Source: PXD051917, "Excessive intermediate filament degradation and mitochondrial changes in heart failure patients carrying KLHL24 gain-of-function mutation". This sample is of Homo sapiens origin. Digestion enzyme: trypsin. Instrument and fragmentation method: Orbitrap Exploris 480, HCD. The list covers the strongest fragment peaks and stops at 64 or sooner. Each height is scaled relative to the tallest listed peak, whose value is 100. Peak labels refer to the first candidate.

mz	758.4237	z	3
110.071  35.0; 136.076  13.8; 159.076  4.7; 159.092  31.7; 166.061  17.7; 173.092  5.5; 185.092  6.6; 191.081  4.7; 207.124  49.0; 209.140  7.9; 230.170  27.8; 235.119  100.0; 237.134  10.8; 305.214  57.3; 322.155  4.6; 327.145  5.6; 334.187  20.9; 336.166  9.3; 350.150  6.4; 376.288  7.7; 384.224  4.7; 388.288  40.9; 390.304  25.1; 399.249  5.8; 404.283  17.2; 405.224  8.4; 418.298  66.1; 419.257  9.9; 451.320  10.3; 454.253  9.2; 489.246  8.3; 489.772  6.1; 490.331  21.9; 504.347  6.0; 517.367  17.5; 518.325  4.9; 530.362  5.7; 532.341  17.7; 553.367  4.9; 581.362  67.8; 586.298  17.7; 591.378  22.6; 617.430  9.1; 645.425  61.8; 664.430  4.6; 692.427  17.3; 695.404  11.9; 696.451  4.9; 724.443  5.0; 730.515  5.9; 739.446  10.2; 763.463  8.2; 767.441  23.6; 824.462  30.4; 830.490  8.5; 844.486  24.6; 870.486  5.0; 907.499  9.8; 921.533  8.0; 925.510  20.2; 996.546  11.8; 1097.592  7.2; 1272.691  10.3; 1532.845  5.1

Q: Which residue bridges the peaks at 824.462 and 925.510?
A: A gap of 101.048 fits threonine (T), residue mass 101.048.

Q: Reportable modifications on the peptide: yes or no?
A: Yes. Modification list: a TMTpro tag on the N-terminus and a TMTpro tag on K10.

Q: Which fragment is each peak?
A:
  489.25 y4
  586.30 y5 +P
  418.30 b1 +(tmtpro)-I
  581.36 b2 +Y
  767.44 b3 +W
  824.46 b4 +G
  925.51 b5 +T
  996.55 b6 +A
  1097.59 b7 +T
  844.49 b10(2+) +TGK(tmtpro)
  907.50 b5-H2O
  390.30 a1
  553.37 a2
  739.45 a3
  334.19 int. PHV
  405.22 int. PHVA
  591.38 int. TGK(tmtpro)
  692.43 int. TTGK(tmtpro)
  724.44 int. GK(tmtpro)PH
  110.07 immonium H
  136.08 immonium Y
  159.09 immonium W
  305.21 whole tag

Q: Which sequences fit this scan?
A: (tmtpro)-IYWGTATTGK(tmtpro)PHVAY - very high

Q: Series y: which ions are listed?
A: y4 and y5.

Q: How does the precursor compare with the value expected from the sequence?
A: Expected m/z 758.4240; deviation -0.4 ppm.

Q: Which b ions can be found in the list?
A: b1, b2, b3, b4, b5, b6, b7 and b10.